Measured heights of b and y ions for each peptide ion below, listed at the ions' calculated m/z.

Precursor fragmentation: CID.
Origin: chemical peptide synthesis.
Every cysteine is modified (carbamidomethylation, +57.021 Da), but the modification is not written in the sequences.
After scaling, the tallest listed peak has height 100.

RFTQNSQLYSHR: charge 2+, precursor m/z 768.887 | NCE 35
(304.177 4%) [b2]
(312.178 7%) [y2]
(367.683 2%) [b6²⁺]
(399.210 7%) [y3]
(405.224 3%) [b3]
(431.712 1%) [b7²⁺]
(488.254 3%) [b8²⁺]
(533.283 7%) [b4]
(562.273 13%) [y4]
(566.778 1%) [y9²⁺]
(613.302 3%) [b10²⁺]
(617.302 4%) [y10²⁺]
(647.326 10%) [b5]
(675.357 11%) [y5]
(681.831 14%) [b11²⁺]
(690.836 18%) [y11²⁺]
(734.358 11%) [b6]
(803.416 10%) [y6]
(862.417 17%) [b7]
(890.448 17%) [y7]
(975.501 23%) [b8]
(1004.491 10%) [y8]
(1132.549 9%) [y9]
(1138.564 40%) [b9]
(1225.596 38%) [b10]
(1233.597 13%) [y10]
(1362.655 100%) [b11]
(1380.666 27%) [y11]

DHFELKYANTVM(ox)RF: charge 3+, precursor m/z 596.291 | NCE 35
(166.086 1%) [y1]
(235.115 7%) [y3²⁺]
(253.093 29%) [b2]
(265.106 1%) [b4²⁺]
(322.187 2%) [y2]
(335.173 1%) [y5²⁺]
(392.195 1%) [y6²⁺]
(400.162 12%) [b3]
(427.713 1%) [y7²⁺]
(467.227 3%) [b7²⁺]
(469.223 17%) [y3]
(502.745 8%) [b8²⁺]
(509.245 5%) [y8²⁺]
(529.204 9%) [b4]
(559.767 6%) [b9²⁺]
(568.291 15%) [y4]
(573.292 8%) [y9²⁺]
(610.291 3%) [b10²⁺]
(629.834 20%) [y10²⁺]
(642.288 10%) [b5]
(659.825 3%) [b11²⁺]
(669.339 12%) [y5]
(694.356 26%) [y11²⁺]
(733.343 2%) [b12²⁺]
(767.890 100%) [y12²⁺]
(770.383 7%) [b6]
(783.382 15%) [y6]
(811.393 4%) [b13²⁺]
(836.419 1%) [y13²⁺]
(854.419 10%) [y7]
(933.446 1%) [b7]
(1004.484 2%) [b8]
(1017.482 7%) [y8]
(1118.526 1%) [b9]
(1145.577 1%) [y9]
(1219.574 1%) [b10]
(1258.661 1%) [y10]
(1318.643 1%) [b11]

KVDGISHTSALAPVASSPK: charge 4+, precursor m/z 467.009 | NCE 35
(147.113 1%) [y1]
(166.102 1%) [y3²⁺]
(172.102 1%) [b3²⁺]
(209.618 1%) [y4²⁺]
(228.171 1%) [b2]
(244.166 1%) [y2]
(245.137 3%) [y5²⁺]
(257.155 1%) [b5²⁺]
(280.152 1%) [b8³⁺]
(300.671 1%) [b6²⁺]
(309.163 1%) [b9³⁺]
(331.198 2%) [y3]
(343.198 100%) [b3]
(369.201 1%) [b7²⁺]
(370.536 1%) [b11³⁺]
(378.716 5%) [y8²⁺]
(394.216 16%) [b12³⁺]
(400.219 1%) [b4]
(418.230 12%) [y4]
(426.566 46%) [b13³⁺]
(435.258 1%) [y9²⁺]
(451.577 1%) [y14³⁺]
(459.589 4%) [b14³⁺]
(483.268 9%) [b15³⁺]
(489.267 34%) [y5]
(489.272 34%) [y15³⁺]
(498.759 6%) [b10²⁺]
(508.279 1%) [y16³⁺]
(512.279 3%) [b16³⁺]
(513.303 1%) [b5]
(514.293 1%) [y11²⁺]
(541.290 2%) [b17³⁺]
(546.621 3%) [y17³⁺]
(555.301 25%) [b11²⁺]
(564.817 1%) [y12²⁺]
(573.641 1%) [b18³⁺]
(579.644 1%) [y18³⁺]
(588.335 9%) [y6]
(590.820 100%) [b12²⁺]
(600.335 1%) [b6]
(633.346 1%) [y13²⁺]
(639.346 7%) [b13²⁺]
(685.388 15%) [y7]
(688.880 8%) [b14²⁺]
(724.399 1%) [b15²⁺]
(733.404 1%) [y15²⁺]
(737.394 1%) [b7]
(756.425 1%) [y8]
(761.915 1%) [y16²⁺]
(811.431 1%) [b17²⁺]
(819.428 1%) [y17²⁺]
(838.442 1%) [b8]
(925.474 1%) [b9]
(940.546 1%) [y10]
(996.511 1%) [b10]
(1027.578 1%) [y11]

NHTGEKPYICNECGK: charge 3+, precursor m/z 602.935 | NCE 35
(177.082 1%) [b3²⁺]
(204.134 1%) [y2]
(247.107 1%) [y4²⁺]
(252.109 20%) [b2]
(270.114 1%) [b5²⁺]
(304.129 1%) [y5²⁺]
(334.162 1%) [b6²⁺]
(353.157 5%) [b3]
(364.165 5%) [y3]
(384.144 2%) [y6²⁺]
(410.178 1%) [b4]
(440.686 2%) [y7²⁺]
(464.220 3%) [b8²⁺]
(493.208 3%) [y4]
(520.762 3%) [b9²⁺]
(522.218 3%) [y8²⁺]
(539.221 6%) [b5]
(570.744 19%) [y9²⁺]
(607.250 2%) [y5]
(634.792 5%) [y10²⁺]
(657.798 1%) [b11²⁺]
(667.316 3%) [b6]
(699.313 2%) [y11²⁺]
(722.320 1%) [b12²⁺]
(727.824 58%) [y12²⁺]
(767.281 10%) [y6]
(778.348 100%) [y13²⁺]
(802.335 4%) [b13²⁺]
(830.846 2%) [b14²⁺]
(880.365 6%) [y7]
(927.432 1%) [b8]
(1040.516 1%) [b9]
(1043.428 1%) [y8]
(1140.481 6%) [y9]
(1268.576 1%) [y10]
(1314.590 1%) [b11]

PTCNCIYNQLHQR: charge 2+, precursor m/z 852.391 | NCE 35
(303.178 24%) [y2]
(359.138 5%) [b3]
(440.236 67%) [y3]
(473.181 11%) [b4]
(536.288 4%) [y8²⁺]
(553.320 34%) [y4]
(616.304 13%) [y9²⁺]
(633.212 8%) [b5]
(673.325 5%) [y10²⁺]
(681.379 33%) [y5]
(701.306 3%) [b11²⁺]
(746.296 19%) [b6]
(753.340 67%) [y11²⁺]
(765.335 2%) [b12²⁺]
(795.422 79%) [y6]
(803.864 41%) [y12²⁺]
(909.359 10%) [b7]
(958.485 100%) [y7]
(1023.402 10%) [b8]
(1071.569 31%) [y8]
(1151.461 10%) [b9]
(1231.600 26%) [y9]
(1264.545 13%) [b10]
(1345.643 21%) [y10]
(1401.604 31%) [b11]
(1505.674 4%) [y11]
(1529.662 18%) [b12]
(1606.721 1%) [y12]

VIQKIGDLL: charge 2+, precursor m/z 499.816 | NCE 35
(213.160 31%) [b2]
(235.160 1%) [b4²⁺]
(245.186 4%) [y2]
(320.213 1%) [b6²⁺]
(341.218 13%) [b3]
(360.213 2%) [y3]
(377.727 1%) [b7²⁺]
(393.740 19%) [y7²⁺]
(417.234 3%) [y4]
(434.269 11%) [b8²⁺]
(450.282 14%) [y8²⁺]
(469.313 3%) [b4]
(530.318 6%) [y5]
(582.397 6%) [b5]
(639.419 6%) [b6]
(658.413 24%) [y6]
(754.446 8%) [b7]
(786.472 100%) [y7]
(867.530 11%) [b8]
(899.556 2%) [y8]

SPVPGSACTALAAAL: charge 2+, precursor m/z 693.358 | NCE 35
(203.139 6%) [y2]
(274.176 15%) [y3]
(284.160 57%) [b3]
(345.213 29%) [y4]
(381.213 17%) [b4]
(438.235 29%) [b5]
(458.297 36%) [y5]
(525.267 21%) [b6]
(529.334 44%) [y6]
(596.304 87%) [b7]
(630.382 49%) [y7]
(756.334 33%) [b8]
(790.413 28%) [y8]
(857.382 55%) [b9]
(861.450 26%) [y9]
(928.419 50%) [b10]
(948.482 13%) [y10]
(1005.503 7%) [y11]
(1041.503 62%) [b11]
(1102.556 100%) [y12]
(1112.541 56%) [b12]
(1183.578 69%) [b13]
(1201.625 6%) [y13]
(1254.615 27%) [b14]
(1298.677 2%) [y14]

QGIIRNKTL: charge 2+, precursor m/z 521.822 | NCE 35
(186.087 2%) [b2]
(233.150 34%) [y2]
(238.147 1%) [y4²⁺]
(284.682 1%) [b5²⁺]
(299.171 19%) [b3]
(316.198 2%) [y5²⁺]
(341.703 1%) [b6²⁺]
(361.245 4%) [y3]
(372.740 4%) [y6²⁺]
(405.751 27%) [b7²⁺]
(412.255 6%) [b4]
(429.282 31%) [y7²⁺]
(456.275 100%) [b8²⁺]
(457.793 9%) [y8²⁺]
(475.287 6%) [y4]
(568.357 6%) [b5]
(631.389 24%) [y5]
(682.399 9%) [b6]
(744.473 30%) [y6]
(810.494 45%) [b7]
(857.557 7%) [y7]
(911.542 1%) [b8]
(914.578 4%) [y8]